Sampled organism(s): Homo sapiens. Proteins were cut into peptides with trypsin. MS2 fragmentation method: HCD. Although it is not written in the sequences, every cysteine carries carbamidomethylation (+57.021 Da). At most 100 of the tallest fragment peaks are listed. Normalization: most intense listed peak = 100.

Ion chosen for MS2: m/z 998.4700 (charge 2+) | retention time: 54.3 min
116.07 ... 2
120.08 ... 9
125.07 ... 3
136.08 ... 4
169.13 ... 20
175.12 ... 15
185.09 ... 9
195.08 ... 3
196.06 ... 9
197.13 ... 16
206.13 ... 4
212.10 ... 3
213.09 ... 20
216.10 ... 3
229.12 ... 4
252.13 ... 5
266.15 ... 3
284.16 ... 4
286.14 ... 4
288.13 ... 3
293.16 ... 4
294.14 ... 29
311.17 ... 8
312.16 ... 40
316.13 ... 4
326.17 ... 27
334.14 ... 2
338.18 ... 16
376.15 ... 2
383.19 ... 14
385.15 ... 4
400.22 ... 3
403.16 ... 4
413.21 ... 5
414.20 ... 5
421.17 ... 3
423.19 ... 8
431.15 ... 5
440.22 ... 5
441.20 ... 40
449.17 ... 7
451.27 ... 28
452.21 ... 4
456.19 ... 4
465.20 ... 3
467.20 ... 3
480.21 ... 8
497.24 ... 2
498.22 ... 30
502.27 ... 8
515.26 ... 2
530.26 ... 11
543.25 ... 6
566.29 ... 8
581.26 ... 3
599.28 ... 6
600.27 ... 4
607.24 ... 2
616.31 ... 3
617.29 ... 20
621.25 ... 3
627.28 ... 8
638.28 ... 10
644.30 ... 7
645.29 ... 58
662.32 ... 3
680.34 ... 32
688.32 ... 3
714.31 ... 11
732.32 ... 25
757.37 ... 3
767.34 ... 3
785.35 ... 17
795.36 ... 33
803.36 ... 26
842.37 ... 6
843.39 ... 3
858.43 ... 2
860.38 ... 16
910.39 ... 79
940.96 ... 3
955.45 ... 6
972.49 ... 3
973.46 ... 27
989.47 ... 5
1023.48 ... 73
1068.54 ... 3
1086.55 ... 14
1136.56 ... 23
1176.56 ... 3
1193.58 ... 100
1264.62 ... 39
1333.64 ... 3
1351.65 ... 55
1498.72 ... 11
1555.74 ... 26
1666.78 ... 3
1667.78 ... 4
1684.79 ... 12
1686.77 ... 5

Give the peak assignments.
175.12	y1
338.18	y2
451.27	y3
566.29	y4
680.34	y5
795.36	y6
910.39	y7
1023.48	y8
1136.56	y9
1193.58	y10
1264.62	y11
1351.65	y12
1498.72	y13
1555.74	y14
1684.79	y15
940.96	y17++
213.09	b2
312.16	b3
441.20	b4
498.22	b5
645.29	b6
732.32	b7
803.36	b8
860.38	b9
973.46	b10
1086.55	b11
1176.56	y10-NH3
1333.64	y12-H2O
1666.78	y15-H2O
195.08	b2-H2O
196.06	b2-NH3
294.14	b3-H2O
423.19	b4-H2O
480.21	b5-H2O
627.28	b6-H2O
714.31	b7-H2O
785.35	b8-H2O
842.37	b9-H2O
955.45	b10-H2O
1068.54	b11-H2O
185.09	a2
284.16	a3
413.21	a4
617.29	a6
989.47	precursor-H2O++
169.13	internal-PV-CO
197.13	internal-PV
216.10	internal-SAG
229.12	internal-VE
286.14	internal-VEG
316.13	internal-EGF-H2O
326.17	internal-PVE
334.14	internal-EGF
383.19	internal-PVEG
421.17	internal-EGFS
530.26	internal-PVEGF
120.08	immonium F
136.08	immonium Y
1667.78	y15-H2O isotope

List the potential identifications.
N[Deamidated]PVEGFSAGLIDDNDLYR - high

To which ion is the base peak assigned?
The signal at m/z 1193.58 corresponds to y10, namely the last 10 residues (GLIDDNDLYR), charge 1+.

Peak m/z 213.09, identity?
The annotation at m/z 213.09 is b2, which stands for the first 2 residues (NP), charge 1+.

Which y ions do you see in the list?
y1, y2, y3, y4, y5, y6, y7, y8, y9, y10, y11, y12, y13, y14, y15 and y17.

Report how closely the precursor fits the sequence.
The calculated value is m/z 998.4684, and the resulting error is +1.7 ppm.